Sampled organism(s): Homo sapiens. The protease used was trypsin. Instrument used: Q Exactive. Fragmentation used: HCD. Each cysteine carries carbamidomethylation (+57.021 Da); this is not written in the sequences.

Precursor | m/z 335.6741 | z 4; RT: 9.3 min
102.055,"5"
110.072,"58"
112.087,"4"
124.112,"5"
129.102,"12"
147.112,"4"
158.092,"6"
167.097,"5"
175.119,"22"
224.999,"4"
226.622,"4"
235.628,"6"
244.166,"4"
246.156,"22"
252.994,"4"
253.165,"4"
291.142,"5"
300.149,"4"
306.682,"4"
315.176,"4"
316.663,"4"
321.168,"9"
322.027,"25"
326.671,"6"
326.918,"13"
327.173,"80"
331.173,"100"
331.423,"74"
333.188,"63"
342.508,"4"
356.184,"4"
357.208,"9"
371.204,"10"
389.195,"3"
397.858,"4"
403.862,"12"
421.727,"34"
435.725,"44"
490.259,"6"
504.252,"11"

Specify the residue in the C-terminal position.
Arginine (R).

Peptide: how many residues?
Its length is 11 residues.

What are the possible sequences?
LRGEREEHSAR
Estimated probability: 0.90
Other contenders: -

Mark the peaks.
{"175.119": "y1 +R", "246.156": "y2 +A", "333.188": "y3 +S", "167.097": "y3^2+", "235.628": "y4^2+ +H", "300.149": "y5^2+ +E", "306.682": "b5^2+", "371.204": "b6^2+ +E", "435.725": "b7^2+ +E", "504.252": "b8^2+ +H", "389.195": "b10^3+ +SA", "158.092": "y1-NH3", "315.176": "y3-H2O", "226.622": "y4-H2O^2+", "291.142": "y5-H2O^2+", "253.165": "b2-NH3", "331.173": "precursor-H2O^4+", "331.423": "precursor-NH3^4+", "102.055": "imm E", "110.072": "imm H", "112.087": "imm R-NH3"}

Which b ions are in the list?
b5, b6, b7, b8 and b10.

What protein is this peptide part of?
Serine/threonine-protein kinase TAO2 (TAOK2, Q9UL54), residues 513 to 523.

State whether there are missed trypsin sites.
After R2 and R5; 2 in total.

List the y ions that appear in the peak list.
y1, y2, y3, y4 and y5.